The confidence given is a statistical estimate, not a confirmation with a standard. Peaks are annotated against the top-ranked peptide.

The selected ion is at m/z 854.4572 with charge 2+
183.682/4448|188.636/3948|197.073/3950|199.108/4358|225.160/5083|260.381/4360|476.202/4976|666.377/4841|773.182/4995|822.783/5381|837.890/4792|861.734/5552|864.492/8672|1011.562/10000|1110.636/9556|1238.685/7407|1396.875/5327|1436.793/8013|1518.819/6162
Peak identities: y8 864.492; y9 +F 1011.562; y10 +V 1110.636; y12 +GA 1238.685; y14 +PT 1436.793; y15-NH3 1518.819; internal PT 199.108
Top candidate: DGVPTGAVFGFATSLLR (confidence 0.90)
Modifications: none
Mass error: +0.4 ppm
Bond coverage: 5 of 16
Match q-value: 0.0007
Source protein: DNA polymerase I (polA, Q8KBW5)
Organism: Chlorobaculum tepidum
Order taken from the database: D1-V3, P4-T5, G6-A7, G10-R17

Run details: Derived from Chlorobaculum tepidum TLS. The proteins had been digested by trypsin. Fragmentation | HCD.